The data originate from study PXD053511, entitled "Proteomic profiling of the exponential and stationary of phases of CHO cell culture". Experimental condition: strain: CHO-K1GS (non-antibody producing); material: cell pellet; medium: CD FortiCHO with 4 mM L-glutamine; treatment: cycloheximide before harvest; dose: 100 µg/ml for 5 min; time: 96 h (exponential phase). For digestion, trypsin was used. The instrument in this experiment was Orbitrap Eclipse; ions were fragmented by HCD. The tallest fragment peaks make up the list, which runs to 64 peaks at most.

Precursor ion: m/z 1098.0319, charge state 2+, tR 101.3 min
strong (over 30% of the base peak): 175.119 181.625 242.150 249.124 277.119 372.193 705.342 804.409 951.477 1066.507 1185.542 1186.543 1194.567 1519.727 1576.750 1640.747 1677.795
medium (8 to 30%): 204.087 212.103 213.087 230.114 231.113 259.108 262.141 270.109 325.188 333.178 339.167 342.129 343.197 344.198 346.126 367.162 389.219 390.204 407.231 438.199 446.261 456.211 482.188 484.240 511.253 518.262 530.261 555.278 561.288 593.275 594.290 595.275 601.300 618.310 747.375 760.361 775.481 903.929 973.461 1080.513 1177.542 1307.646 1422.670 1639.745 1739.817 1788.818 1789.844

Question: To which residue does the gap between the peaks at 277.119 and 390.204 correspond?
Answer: The two peaks differ by 113.085; this matches leucine or isoleucine (L/I), residue mass 113.084.

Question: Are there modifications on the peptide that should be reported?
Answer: No, nothing to report.

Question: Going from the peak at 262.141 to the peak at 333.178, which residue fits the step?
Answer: Observed difference: 71.037. Matching residue: alanine (A). Residue mass: 71.037.

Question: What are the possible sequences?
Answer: EFLQTGPDLQDFVSGDLADK - 0.99

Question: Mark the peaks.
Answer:
int QT-H2O	212.103
int PD	213.087
int QT	230.114
int LQ	242.150
a2	249.124
b2-H2O	259.108
y2	262.141
int GPD	270.109
b2	277.119
int LQT-H2O	325.188
y3	333.178
int LQT	343.197
b3-H2O	372.193
int FLQ	389.219
b3	390.204
y4	446.261
b4	518.262
y5	561.288
b5-H2O	601.300
y6	618.310
y7	705.342
y14^2	760.361
y8	804.409
y9	951.477
y10	1066.507
y11-NH3	1177.542
y11	1194.567
y12	1307.646
y13	1422.670
y14	1519.727
y15	1576.750
y16	1677.795
y17-NH3	1788.818

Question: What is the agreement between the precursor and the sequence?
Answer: The error is +2.8 ppm relative to the theoretical m/z of 1098.0288.

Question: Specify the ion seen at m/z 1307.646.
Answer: The identity of the m/z 1307.646 peak is y12: the last 12 residues (LQDFVSGDLADK), charge 1+.